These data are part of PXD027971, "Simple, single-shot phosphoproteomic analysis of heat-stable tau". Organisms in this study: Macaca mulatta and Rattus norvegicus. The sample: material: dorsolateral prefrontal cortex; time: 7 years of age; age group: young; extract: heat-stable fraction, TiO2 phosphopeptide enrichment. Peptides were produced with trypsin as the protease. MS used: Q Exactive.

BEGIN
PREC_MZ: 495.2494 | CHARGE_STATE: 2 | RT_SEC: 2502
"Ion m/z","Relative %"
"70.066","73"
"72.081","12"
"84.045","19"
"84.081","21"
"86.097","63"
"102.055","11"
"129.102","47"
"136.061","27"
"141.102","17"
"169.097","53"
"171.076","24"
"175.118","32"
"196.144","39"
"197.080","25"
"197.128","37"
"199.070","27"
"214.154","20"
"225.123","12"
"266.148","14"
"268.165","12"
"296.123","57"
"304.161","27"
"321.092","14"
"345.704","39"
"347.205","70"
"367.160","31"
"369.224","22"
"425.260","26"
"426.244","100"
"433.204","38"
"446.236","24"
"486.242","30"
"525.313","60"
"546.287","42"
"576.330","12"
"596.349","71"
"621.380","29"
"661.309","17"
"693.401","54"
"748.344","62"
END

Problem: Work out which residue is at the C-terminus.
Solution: Residue: arginine (R).

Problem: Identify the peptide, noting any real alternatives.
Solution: QLSDIEER (99%)

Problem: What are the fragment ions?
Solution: 84.045: immonium E-H2O, 86.097: immonium L/I, 102.055: immonium E, 175.118: y1, 214.154: a2, 225.123: b2-NH3, 304.161: y2, 433.204: y3, 486.242: p-H2O++, 546.287: y4, 661.309: y5, 748.344: y6

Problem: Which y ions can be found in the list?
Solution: y1, y2, y3, y4, y5 and y6.